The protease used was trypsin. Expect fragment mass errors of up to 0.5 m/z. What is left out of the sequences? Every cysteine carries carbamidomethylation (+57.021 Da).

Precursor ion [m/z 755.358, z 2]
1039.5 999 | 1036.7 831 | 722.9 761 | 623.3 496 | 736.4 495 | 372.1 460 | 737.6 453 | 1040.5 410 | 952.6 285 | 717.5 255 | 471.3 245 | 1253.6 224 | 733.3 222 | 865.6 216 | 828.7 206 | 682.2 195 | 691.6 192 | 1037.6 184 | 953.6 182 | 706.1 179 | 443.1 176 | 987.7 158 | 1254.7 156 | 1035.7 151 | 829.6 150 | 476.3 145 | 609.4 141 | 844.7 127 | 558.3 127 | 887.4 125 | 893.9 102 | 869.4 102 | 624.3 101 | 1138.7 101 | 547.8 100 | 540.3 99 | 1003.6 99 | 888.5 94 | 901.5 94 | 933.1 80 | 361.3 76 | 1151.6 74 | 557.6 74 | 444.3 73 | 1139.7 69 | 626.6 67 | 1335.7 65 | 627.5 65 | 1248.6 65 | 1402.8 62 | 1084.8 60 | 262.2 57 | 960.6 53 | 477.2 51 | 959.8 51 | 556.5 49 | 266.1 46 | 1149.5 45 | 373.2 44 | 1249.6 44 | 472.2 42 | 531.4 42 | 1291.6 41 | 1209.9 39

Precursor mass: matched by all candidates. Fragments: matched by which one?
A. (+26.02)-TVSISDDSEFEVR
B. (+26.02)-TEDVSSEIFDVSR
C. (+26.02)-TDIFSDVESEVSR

Answer: B, (+26.02)-TEDVSSEIFDVSR. The matched b and y ions number 3 for A, 19 for B and 8 for C.

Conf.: very likely, 85%
Ion assignments: 262.2 y2, 361.3 y3, 476.3 y4, 623.3 y5, 736.4 y6, 865.6 y7, 952.6 y8, 1039.5 y9, 1138.7 y10, 1253.6 y11, 372.1 b3, 471.3 b4, 558.3 b5, 887.4 b8, 1149.5 b10, 1248.6 b11, 1335.7 b12, 540.3 b5-H2O, 869.4 b8-H2O, 373.2 b3 iso1, 472.2 b4 iso1, 477.2 y4 iso1, 624.3 y5 iso1, 953.6 y8 iso1, 1040.5 y9 iso1, 1139.7 y10 iso1, 1249.6 b11 iso1, 1254.7 y11 iso1